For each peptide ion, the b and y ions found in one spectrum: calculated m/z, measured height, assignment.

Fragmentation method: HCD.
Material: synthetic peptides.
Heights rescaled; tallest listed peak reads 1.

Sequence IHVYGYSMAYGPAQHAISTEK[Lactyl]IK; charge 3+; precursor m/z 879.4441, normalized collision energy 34
147.113:0.115 "y_1"
251.150:1.000 "b_2"
260.197:0.083 "y_2"
350.219:0.578 "b_3"
460.313:0.084 "y_3"
670.311:0.036 "b_12^2"
690.403:0.037 "y_5"
726.396:0.063 "y_13^2"
777.435:0.197 "y_6"
890.519:0.147 "y_7"
952.483:0.051 "y_17^2"
961.556:0.165 "y_8"
1024.488:0.043 "b_19^2"
1098.615:0.179 "y_9"
1144.057:0.067 "y_20^2"
1193.591:0.078 "y_21^2"
1245.610:0.038 "b_22^2"
1394.764:0.077 "y_12"
1451.785:0.182 "y_13"
1614.849:0.054 "y_14"

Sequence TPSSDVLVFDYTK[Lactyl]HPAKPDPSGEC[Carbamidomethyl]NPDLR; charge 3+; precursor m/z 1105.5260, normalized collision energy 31
175.119:0.323 "y_1"
199.108:0.413 "b_2"
202.119:0.026 "y_3^2"
286.140:0.055 "b_3"
288.203:1.000 "y_2"
373.172:0.224 "b_4"
488.199:0.425 "b_5"
500.283:0.073 "y_4"
587.267:0.352 "b_6"
700.351:0.536 "b_7"
799.420:0.482 "b_8"
826.888:0.047 "y_15^2"
946.488:0.035 "b_9"
960.420:0.084 "y_8"
979.997:0.124 "b_17^2"
1047.452:0.087 "y_9"
1061.515:0.025 "b_10"
1086.036:0.318 "b_19^2"
1185.045:0.042 "y_20^2"
1224.578:0.027 "b_11"
1514.188:0.015 "b_27^2"
1555.717:0.018 "y_14"
1558.735:0.039 "y_27^2"
1662.801:0.050 "b_14"

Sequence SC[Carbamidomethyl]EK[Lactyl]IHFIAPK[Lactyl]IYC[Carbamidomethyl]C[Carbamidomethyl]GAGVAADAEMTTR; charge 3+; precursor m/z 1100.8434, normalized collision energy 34
175.119:1.000 "y_1"
276.167:0.099 "y_2"
508.255:0.156 "y_4"
708.334:0.536 "y_6"
823.361:0.178 "y_7"
894.399:0.279 "y_8"
965.436:0.659 "y_9"
1023.458:0.405 "y_18^2"
1054.984:0.068 "b_16^2"
1064.504:0.111 "y_10"
1121.526:0.380 "y_11"
1192.563:0.094 "y_12"
1249.584:0.282 "y_13"